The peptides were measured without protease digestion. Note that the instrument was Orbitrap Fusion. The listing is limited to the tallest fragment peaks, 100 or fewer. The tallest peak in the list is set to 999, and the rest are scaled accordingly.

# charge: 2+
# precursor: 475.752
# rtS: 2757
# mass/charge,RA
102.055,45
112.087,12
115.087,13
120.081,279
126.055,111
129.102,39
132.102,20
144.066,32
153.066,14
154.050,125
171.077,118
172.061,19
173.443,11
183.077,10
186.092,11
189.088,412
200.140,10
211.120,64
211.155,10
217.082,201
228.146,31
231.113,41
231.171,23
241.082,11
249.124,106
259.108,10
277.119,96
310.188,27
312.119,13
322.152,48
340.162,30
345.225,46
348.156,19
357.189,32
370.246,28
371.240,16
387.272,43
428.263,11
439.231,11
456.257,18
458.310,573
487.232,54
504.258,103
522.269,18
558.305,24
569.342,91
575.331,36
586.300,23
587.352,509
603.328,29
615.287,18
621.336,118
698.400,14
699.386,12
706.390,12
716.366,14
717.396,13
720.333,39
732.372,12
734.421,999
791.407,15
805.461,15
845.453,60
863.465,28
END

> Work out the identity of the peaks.
132.10 is y1, 231.17 is y2, 387.27 is y3, 458.31 is y4, 587.35 is y5, 734.42 is y6, 863.47 is y7, 217.08 is b2, 720.33 is b6, 370.25 is y3-NH3, 569.34 is y5-H2O, 717.40 is y6-NH3, 845.45 is y7-H2O, 189.09 is a2, 228.15 is internal AR, 249.12 is internal EF-CO, 259.11 is internal EF-H2O, 277.12 is internal EF, 348.16 is internal FEA, 357.19 is internal EAR, 456.26 is internal EARV, 504.26 is internal FEAR, 102.06 is imm(E), 112.09 is imm(R-NH3), 120.08 is imm(F)

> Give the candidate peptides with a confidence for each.
SEFEARVI
Estimated probability: 0.99

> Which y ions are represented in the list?
y1, y2, y3, y4, y5, y6 and y7.

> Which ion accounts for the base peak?
The annotation at m/z 734.421 is y6, which stands for the last 6 residues (FEARVI), charge 1+.

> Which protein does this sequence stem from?
Tyrosine-protein kinase BAZ1B (BAZ1B, Q9UIG0), residues 1078 to 1085.

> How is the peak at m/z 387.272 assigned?
mz=387.272; ion=y3; description=the last 3 residues (RVI), charge 1+